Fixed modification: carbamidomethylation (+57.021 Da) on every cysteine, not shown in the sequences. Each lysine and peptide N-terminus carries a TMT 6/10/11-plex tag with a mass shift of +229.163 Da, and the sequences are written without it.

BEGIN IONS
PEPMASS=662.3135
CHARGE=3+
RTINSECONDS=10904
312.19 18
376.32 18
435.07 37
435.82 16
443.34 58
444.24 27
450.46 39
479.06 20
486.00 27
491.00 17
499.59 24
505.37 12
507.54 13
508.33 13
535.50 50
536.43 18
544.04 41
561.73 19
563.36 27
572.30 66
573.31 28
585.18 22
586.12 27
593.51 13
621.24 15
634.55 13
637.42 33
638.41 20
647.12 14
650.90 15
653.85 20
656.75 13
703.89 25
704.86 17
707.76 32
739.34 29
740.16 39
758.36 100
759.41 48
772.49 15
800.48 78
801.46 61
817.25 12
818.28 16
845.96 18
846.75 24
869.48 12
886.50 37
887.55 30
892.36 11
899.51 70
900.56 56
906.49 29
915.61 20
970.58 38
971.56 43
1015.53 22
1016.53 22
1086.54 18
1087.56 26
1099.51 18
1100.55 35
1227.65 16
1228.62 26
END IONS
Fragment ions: {"312.19": "y2", "443.34": "y3", "572.30": "y4", "758.36": "y5", "886.50": "y6", "1015.53": "y7", "1086.54": "y8", "544.04": "y8(2+)", "593.51": "y9(2+)", "739.34": "y11(2+)", "637.42": "b3", "800.48": "b4", "899.51": "b5", "970.58": "b6", "486.00": "b6(2+)", "1099.51": "b7", "1227.65": "b8", "707.76": "b9(2+)", "869.48": "y6-NH3", "450.46": "y10(3+) or b5(2+)", "573.31": "y4+i", "759.41": "y5+i"}
Top candidate: FMEYVAEQWEMHR
Certainty: confident
Other contenders: none close
Calculated monoisotopic mass: 1983.9174 Da | Share of listed intensity explained: 46% | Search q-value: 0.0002 | Source protein: Protein regulator of cytokinesis 1 (PRC1, O43663) | Taxon: Homo sapiens | Neutral mass: 1983.919 Da | Order taken from the database: F1-M2, H12-R13

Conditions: The biological source of the sample is Homo sapiens. Sample details: run type: fraction series; strain: Jurkat; material: cells; health: T-cell acute lymphoblastic leukemia cell line; time: 4 hours; tmt channels: vehicle (DMSO) x3, ALV1 1 µM, ALV2 1 µM; fraction: 15. Proteolysis was carried out with trypsin. Spectra were acquired by CID fragmentation; the instrument was Orbitrap Fusion Lumos. Fragments were measured at unit resolution, so match them within 0.5 m/z.